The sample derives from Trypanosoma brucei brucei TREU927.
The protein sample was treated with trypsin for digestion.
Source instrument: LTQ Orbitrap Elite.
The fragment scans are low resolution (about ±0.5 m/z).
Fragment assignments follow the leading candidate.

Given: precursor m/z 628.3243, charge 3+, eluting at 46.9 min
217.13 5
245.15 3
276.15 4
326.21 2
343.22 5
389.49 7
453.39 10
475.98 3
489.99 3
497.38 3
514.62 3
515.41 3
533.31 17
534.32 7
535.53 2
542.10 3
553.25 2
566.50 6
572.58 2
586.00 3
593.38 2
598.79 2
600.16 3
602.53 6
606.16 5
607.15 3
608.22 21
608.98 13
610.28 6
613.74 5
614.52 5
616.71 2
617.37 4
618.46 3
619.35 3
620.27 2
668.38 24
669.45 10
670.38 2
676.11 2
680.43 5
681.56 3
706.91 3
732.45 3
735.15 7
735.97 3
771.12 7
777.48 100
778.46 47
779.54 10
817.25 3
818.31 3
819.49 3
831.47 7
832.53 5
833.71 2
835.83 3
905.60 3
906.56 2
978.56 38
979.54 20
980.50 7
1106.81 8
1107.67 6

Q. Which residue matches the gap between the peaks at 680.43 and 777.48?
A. The spacing of 97.05 matches proline (P), whose residue mass is 97.05.

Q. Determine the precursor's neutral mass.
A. Taking the proton mass 1.00728 off the m/z and then multiplying by 3 gives 1881.951 Da.

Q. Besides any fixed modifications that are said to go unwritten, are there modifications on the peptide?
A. No, nothing to report.

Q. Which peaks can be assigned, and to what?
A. [(533.31, "y4"), (680.43, "y5"), (777.48, "y6"), (905.60, "y7"), (453.39, "y7(2+)"), (608.22, "y9(2+)"), (771.12, "y12(2+)"), (343.22, "b3"), (668.38, "b6"), (831.47, "b7"), (978.56, "b8"), (489.99, "b8(2+)"), (602.53, "b10(2+)"), (326.21, "b3-17"), (534.32, "y4 isotope"), (669.45, "b6 isotope"), (681.56, "y5 isotope"), (778.46, "y6 isotope"), (832.53, "b7 isotope"), (979.54, "b8 isotope")]

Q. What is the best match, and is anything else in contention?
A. GERPLDYFKPFPNFR
Confidence: very strong

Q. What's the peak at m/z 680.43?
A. That's y5 at m/z 680.43, in other words the last 5 residues (FPNFR), charge 1+.

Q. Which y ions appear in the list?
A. y4, y5, y6, y7, y9 and y12.